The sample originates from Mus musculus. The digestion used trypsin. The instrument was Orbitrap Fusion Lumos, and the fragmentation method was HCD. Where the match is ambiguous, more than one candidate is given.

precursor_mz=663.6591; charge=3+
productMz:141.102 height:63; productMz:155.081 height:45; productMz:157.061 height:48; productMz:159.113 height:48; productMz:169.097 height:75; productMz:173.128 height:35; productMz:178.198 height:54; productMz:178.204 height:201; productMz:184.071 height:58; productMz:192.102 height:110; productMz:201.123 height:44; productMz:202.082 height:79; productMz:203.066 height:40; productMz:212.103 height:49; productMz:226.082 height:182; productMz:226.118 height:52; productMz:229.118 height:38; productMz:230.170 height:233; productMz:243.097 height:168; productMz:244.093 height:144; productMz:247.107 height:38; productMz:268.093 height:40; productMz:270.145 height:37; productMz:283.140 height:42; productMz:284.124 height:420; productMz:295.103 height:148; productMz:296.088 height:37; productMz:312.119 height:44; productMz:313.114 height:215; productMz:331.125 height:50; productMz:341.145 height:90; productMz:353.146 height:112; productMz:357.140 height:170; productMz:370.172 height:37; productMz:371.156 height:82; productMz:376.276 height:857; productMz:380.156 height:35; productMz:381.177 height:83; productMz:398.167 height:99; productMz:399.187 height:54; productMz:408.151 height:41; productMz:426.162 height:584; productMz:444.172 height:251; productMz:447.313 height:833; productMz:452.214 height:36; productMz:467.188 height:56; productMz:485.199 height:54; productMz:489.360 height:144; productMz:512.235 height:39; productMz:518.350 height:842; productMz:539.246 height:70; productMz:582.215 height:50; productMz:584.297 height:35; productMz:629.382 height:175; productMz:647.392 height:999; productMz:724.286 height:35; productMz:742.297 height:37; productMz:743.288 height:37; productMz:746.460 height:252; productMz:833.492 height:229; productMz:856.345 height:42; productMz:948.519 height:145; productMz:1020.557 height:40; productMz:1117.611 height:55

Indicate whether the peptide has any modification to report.
Yes, the peptide bears acetylation on the N-terminus and a TMT 6/10/11-plex tag on K18.

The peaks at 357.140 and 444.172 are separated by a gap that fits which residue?
The peaks are 87.032 apart, matching serine (S) with residue mass 87.032.

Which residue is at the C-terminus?
K, that is, lysine.

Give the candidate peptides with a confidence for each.
[Acetyl]-AENSLSDGGPADSVEAAK[TMT6plex]
P(correct): 99%
Lower-ranked matches: nothing close

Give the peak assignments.
141.102: int. PA-CO; 155.081: int. GP; 169.097: int. PA; 173.128: int. SL-CO; 184.071: int. NS-H2O; 201.123: int. SL; 202.082: int. NS; 203.066: int. SD; 212.103: int. GGP; 226.082: int. EN-H2O; 226.118: int. GPA; 229.118: int. VE; 230.170: cleaved tag; 243.097: b2; 244.093: int. EN; 283.140: int. GGPA; 284.124: int. PAD; 313.114: int. ENS-H2O; 331.125: int. ENS; 341.145: int. GPAD; 357.140: b3; 371.156: int. PADS; 376.276: y1; 426.162: b4-H2O; 444.172: b4; 447.313: y2; 518.350: y3; 539.246: b5-H2O; 629.382: y4-H2O; 647.392: y4; 746.460: y5; 833.492: y6; 948.519: y7

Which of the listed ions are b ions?
b2, b3 and b4.

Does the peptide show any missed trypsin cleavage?
Missed cleavages: none.